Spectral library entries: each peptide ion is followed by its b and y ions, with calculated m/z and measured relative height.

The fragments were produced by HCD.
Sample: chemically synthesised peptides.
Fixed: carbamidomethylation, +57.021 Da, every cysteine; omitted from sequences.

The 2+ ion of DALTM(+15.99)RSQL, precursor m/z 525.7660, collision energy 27
m/z 132.10, height 8, ion y1; m/z 187.07, height 38, ion b2; m/z 260.16, height 3, ion y2; m/z 300.16, height 24, ion b3; m/z 347.19, height 2, ion y3; m/z 376.19, height 13, ion y6²⁺; m/z 396.19, height 2, ion b7²⁺; m/z 401.20, height 11, ion b4; m/z 432.73, height 39, ion y7²⁺; m/z 460.22, height 12, ion b8²⁺
m/z 468.25, height 2, ion y8²⁺; m/z 503.29, height 10, ion y4; m/z 548.24, height 1, ion b5; m/z 650.33, height 30, ion y5; m/z 704.34, height 5, ion b6; m/z 751.38, height 100, ion y6; m/z 791.37, height 10, ion b7; m/z 864.46, height 21, ion y7; m/z 919.43, height 12, ion b8

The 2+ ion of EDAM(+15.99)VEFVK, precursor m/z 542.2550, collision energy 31
m/z 147.11, height 72, ion y1; m/z 245.08, height 19, ion b2; m/z 246.18, height 36, ion y2; m/z 316.11, height 8, ion b3; m/z 384.70, height 13, ion y6²⁺; m/z 393.25, height 53, ion y3; m/z 420.22, height 13, ion y7²⁺; m/z 463.15, height 3, ion b4; m/z 522.29, height 68, ion y4; m/z 562.22, height 5, ion b5
m/z 621.36, height 100, ion y5; m/z 691.26, height 2, ion b6; m/z 768.40, height 36, ion y6; m/z 838.33, height 2, ion b7; m/z 839.43, height 28, ion y7; m/z 954.46, height 8, ion y8

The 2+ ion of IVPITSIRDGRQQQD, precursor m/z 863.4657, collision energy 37
m/z 213.16, height 19, ion b2; m/z 310.21, height 8, ion b3; m/z 601.80, height 10, ion y10²⁺; m/z 652.32, height 9, ion y11²⁺; m/z 668.89, height 12, ion b12²⁺; m/z 731.34, height 52, ion y6; m/z 757.39, height 100, ion y13²⁺; m/z 796.95, height 12, ion b14²⁺; m/z 806.92, height 14, ion y14²⁺; m/z 846.37, height 13, ion y7
m/z 995.59, height 27, ion b9

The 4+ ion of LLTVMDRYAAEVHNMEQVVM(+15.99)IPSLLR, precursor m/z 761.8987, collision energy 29
m/z 175.12, height 6, ion y1; m/z 227.18, height 9, ion b2; m/z 288.20, height 2, ion y2; m/z 293.19, height 22, ion y5²⁺; m/z 328.22, height 1, ion b3; m/z 349.73, height 2, ion y6²⁺; m/z 401.29, height 1, ion y3; m/z 423.25, height 3, ion y7²⁺; m/z 472.78, height 4, ion y8²⁺; m/z 488.32, height 5, ion y4
m/z 585.37, height 100, ion y5; m/z 625.30, height 3, ion b16³⁺; m/z 632.32, height 1, ion b11²⁺; m/z 667.99, height 4, ion b17³⁺; m/z 673.36, height 2, ion b6; m/z 698.46, height 20, ion y6; m/z 701.01, height 3, ion b18³⁺; m/z 734.03, height 2, ion b19³⁺; m/z 750.39, height 3, ion b13²⁺; m/z 807.41, height 4, ion b14²⁺
m/z 829.46, height 2, ion b7; m/z 841.94, height 1, ion y14²⁺; m/z 845.49, height 32, ion y7; m/z 872.93, height 2, ion b15²⁺; m/z 873.43, height 5, ion y22³⁺; m/z 906.46, height 2, ion y23³⁺; m/z 937.45, height 13, ion b16²⁺; m/z 940.14, height 7, ion y24³⁺; m/z 944.56, height 8, ion y8; m/z 977.83, height 4, ion y25³⁺
m/z 1001.48, height 41, ion b17²⁺; m/z 1051.01, height 35, ion b18²⁺; m/z 1100.55, height 12, ion b19²⁺; m/z 1174.07, height 11, ion b20²⁺; m/z 1230.61, height 3, ion b21²⁺; m/z 1263.64, height 3, ion b11; m/z 1362.71, height 3, ion b12

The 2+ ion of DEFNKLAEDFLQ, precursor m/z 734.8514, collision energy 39
m/z 147.08, height 30, ion y1; m/z 245.08, height 100, ion b2; m/z 260.16, height 16, ion y2; m/z 374.19, height 3, ion b6²⁺; m/z 392.15, height 33, ion b3; m/z 409.71, height 7, ion b7²⁺; m/z 474.23, height 2, ion b8²⁺; m/z 506.19, height 18, ion b4; m/z 531.74, height 3, ion b9²⁺; m/z 539.28, height 3, ion y9²⁺
m/z 634.28, height 23, ion b5; m/z 747.37, height 53, ion b6; m/z 818.40, height 63, ion b7; m/z 947.45, height 15, ion b8; m/z 1062.47, height 67, ion b9; m/z 1209.54, height 10, ion b10

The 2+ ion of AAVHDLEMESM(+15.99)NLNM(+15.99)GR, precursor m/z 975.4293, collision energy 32
m/z 143.08, height 9, ion b2; m/z 175.12, height 45, ion y1; m/z 232.14, height 14, ion y2; m/z 242.15, height 18, ion b3; m/z 379.21, height 45, ion b4; m/z 493.22, height 22, ion y4; m/z 494.24, height 100, ion b5; m/z 606.30, height 10, ion y5; m/z 607.32, height 48, ion b6; m/z 720.35, height 13, ion y6
m/z 736.36, height 48, ion b7; m/z 854.86, height 41, ion y14²⁺; m/z 867.40, height 18, ion b8; m/z 954.41, height 13, ion y8; m/z 996.45, height 15, ion b9; m/z 1083.46, height 16, ion y9; m/z 1083.48, height 16, ion b10; m/z 1214.50, height 16, ion y10; m/z 1343.54, height 17, ion y11; m/z 1344.56, height 19, ion b12
m/z 1456.62, height 11, ion y12; m/z 1457.64, height 14, ion b13; m/z 1571.65, height 20, ion y13

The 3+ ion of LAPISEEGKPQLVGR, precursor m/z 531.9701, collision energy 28
m/z 175.12, height 1, ion y1; m/z 185.13, height 7, ion b2; m/z 232.14, height 2, ion y2; m/z 282.18, height 2, ion b3; m/z 331.21, height 1, ion y3; m/z 335.21, height 7, ion y6²⁺; m/z 395.27, height 1, ion b4; m/z 399.25, height 1, ion y7²⁺; m/z 427.76, height 5, ion y8²⁺; m/z 444.29, height 2, ion y4
m/z 492.29, height 6, ion y9²⁺; m/z 556.81, height 7, ion y10²⁺; m/z 572.35, height 1, ion y5; m/z 600.32, height 100, ion y11²⁺; m/z 656.86, height 22, ion y12²⁺; m/z 669.40, height 18, ion y6; m/z 705.39, height 46, ion y13²⁺; m/z 740.91, height 4, ion y14²⁺; m/z 797.50, height 1, ion y7; m/z 854.52, height 3, ion y8
m/z 983.56, height 1, ion y9; m/z 1112.61, height 1, ion y10; m/z 1199.64, height 2, ion y11